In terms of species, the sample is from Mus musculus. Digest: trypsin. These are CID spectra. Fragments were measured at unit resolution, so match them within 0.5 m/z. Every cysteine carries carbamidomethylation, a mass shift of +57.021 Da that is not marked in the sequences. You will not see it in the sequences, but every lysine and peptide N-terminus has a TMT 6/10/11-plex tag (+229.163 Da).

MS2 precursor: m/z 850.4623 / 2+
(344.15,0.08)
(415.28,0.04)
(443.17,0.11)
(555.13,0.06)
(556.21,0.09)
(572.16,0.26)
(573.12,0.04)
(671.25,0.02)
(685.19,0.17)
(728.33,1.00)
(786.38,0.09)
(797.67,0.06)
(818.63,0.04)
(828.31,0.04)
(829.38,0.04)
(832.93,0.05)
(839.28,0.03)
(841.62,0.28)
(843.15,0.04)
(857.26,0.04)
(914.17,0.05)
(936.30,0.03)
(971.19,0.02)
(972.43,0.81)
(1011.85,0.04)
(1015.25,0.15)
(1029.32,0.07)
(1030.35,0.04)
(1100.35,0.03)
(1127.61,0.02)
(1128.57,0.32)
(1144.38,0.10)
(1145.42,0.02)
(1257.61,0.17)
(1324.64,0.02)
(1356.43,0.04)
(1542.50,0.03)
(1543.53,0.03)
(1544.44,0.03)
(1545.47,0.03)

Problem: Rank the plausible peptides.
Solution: NVLETADGVPVNSR [high]

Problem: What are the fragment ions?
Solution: 572.16: y5; 671.25: y6; 728.33: y7; 843.15: y8; 914.17: y9; 1015.25: y10; 1144.38: y11; 1257.61: y12; 1356.43: y13; 344.15: b1; 443.17: b2; 556.21: b3; 685.19: b4; 786.38: b5; 857.26: b6; 972.43: b7; 1029.32: b8; 1128.57: b9; 1324.64: b11; 555.13: y5-17; 839.28: b6-18; 415.28: a2; 841.62: precursor-18^2; 573.12: y5 isotope; 1030.35: b8 isotope; 1145.42: y11 isotope

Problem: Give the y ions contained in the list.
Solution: y5, y6, y7, y8, y9, y10, y11, y12 and y13.

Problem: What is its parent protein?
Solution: Disco-interacting protein 2 homolog A (Dip2a, Q8BWT5), residues 207 to 220.

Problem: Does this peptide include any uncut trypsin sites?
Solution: No, none.

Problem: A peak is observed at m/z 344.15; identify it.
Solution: m/z 344.15 is b1: the first residue (N), charge 1+.